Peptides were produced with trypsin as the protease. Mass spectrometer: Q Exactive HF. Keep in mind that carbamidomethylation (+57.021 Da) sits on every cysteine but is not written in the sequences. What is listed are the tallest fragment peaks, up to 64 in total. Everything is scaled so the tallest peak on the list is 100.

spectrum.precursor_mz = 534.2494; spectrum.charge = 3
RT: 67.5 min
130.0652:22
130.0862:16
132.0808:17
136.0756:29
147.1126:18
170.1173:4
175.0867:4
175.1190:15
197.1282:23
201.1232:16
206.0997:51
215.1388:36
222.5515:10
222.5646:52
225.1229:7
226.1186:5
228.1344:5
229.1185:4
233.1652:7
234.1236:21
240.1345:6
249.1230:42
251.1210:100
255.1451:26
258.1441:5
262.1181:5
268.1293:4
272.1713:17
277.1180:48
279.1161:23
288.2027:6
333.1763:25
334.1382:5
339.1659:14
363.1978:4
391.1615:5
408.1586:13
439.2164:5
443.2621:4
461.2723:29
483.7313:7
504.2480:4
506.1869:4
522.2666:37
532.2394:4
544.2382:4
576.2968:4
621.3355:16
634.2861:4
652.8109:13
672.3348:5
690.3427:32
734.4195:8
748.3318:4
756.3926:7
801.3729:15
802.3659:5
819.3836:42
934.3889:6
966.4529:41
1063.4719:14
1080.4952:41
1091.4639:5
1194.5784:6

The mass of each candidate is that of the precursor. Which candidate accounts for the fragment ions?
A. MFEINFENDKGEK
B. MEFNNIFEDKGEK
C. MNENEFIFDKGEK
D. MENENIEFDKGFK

Answer: A

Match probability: 0.99
Ion assignments: [(251.12, "a2"), (277.12, "int FE"), (249.12, "int FE-CO"), (819.38, "y7"), (966.45, "y8"), (1080.50, "y9"), (690.34, "y6"), (461.27, "y4"), (333.18, "y3"), (279.12, "b2"), (234.12, "int NF-CO"), (147.11, "y1"), (130.09, "y1-NH3"), (801.37, "y7-H2O"), (1063.47, "y9-NH3"), (408.16, "b3"), (652.81, "y11-H2O(2+)"), (483.73, "y8(2+)"), (228.13, "int IN"), (391.16, "int NFE"), (262.12, "int NF"), (258.14, "y2-H2O"), (672.33, "y6-H2O"), (504.25, "int FEIN"), (532.24, "y9-NH3(2+)"), (443.26, "y4-H2O"), (506.19, "int FEND"), (576.30, "y5")]